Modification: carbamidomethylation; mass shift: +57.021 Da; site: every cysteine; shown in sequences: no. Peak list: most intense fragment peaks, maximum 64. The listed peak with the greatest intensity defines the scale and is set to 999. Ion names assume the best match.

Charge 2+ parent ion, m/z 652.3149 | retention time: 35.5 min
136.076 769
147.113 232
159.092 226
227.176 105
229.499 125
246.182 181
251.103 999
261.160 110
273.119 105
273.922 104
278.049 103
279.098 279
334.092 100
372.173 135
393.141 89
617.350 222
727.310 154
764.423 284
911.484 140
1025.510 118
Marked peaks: {"147.113": "y1", "246.182": "y2", "617.350": "y5", "764.423": "y6", "911.484": "y7", "279.098": "b2", "393.141": "b3", "251.103": "a2", "261.160": "int(FI)", "136.076": "immonium Y"}
Peptide: DYNFFIEEVK, 0.99
Chemical formula: C62H86N12O19; Intensity explained: 72%; Cleavages seen: 6 of 9; Observed mass: 1302.615 Da; Order taken from the database: D1-Y2, I6-E8

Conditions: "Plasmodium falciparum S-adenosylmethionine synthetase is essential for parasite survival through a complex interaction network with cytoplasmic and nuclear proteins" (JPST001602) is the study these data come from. Experimental condition: organism: Plasmodium falciparum; strain: NF54; extract: streptavidin pull-down of biotinylated proteins; method: nanoLC-MS/MS Orbitrap Exploris 480 DDA positive mode. Protease used: trypsin. Fragmentation used: HCD.